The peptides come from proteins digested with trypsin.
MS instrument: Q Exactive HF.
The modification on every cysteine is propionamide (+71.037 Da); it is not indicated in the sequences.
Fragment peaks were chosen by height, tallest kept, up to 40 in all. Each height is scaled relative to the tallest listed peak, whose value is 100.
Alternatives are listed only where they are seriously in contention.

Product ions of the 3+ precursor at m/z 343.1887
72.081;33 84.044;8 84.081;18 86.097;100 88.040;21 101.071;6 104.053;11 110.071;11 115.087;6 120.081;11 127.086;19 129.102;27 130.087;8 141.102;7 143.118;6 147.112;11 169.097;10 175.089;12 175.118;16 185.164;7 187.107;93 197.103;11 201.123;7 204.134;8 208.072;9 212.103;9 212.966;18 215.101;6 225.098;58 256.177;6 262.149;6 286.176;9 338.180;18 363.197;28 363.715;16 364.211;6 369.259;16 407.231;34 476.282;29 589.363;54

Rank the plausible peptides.
DVSHLITSR (confidence 0.99)

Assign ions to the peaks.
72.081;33 [immonium V] 84.044;8 [?] 84.081;18 [?] 86.097;100 [immonium L/I] 88.040;21 [a1] 101.071;6 [?] 104.053;11 [?] 110.071;11 [immonium H] 115.087;6 [?] 120.081;11 [?] 127.086;19 [?] 129.102;27 [?] 130.087;8 [?] 141.102;7 [?] 143.118;6 [?] 147.112;11 [?] 169.097;10 [?] 175.089;12 [?] 175.118;16 [y1] 185.164;7 [?] 187.107;93 [a2] 197.103;11 [SH-CO internal] 201.123;7 [?] 204.134;8 [?] 208.072;9 [?] 212.103;9 [?] 212.966;18 [?] 215.101;6 [b2] 225.098;58 [SH internal] 256.177;6 [?] 262.149;6 [y2] 286.176;9 [?] 338.180;18 [SHL internal] 363.197;28 [y3] 363.715;16 [y6++] 364.211;6 [?] 369.259;16 [?] 407.231;34 [y7++] 476.282;29 [y4] 589.363;54 [y5]

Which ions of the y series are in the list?
y1, y2, y3, y4, y5, y6 and y7.

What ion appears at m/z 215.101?
m/z 215.101 is labelled b2, which refers to the first 2 residues (DV), charge 1+.

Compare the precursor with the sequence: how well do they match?
Referenced to the computed m/z of 343.1892, the error is -1.5 ppm.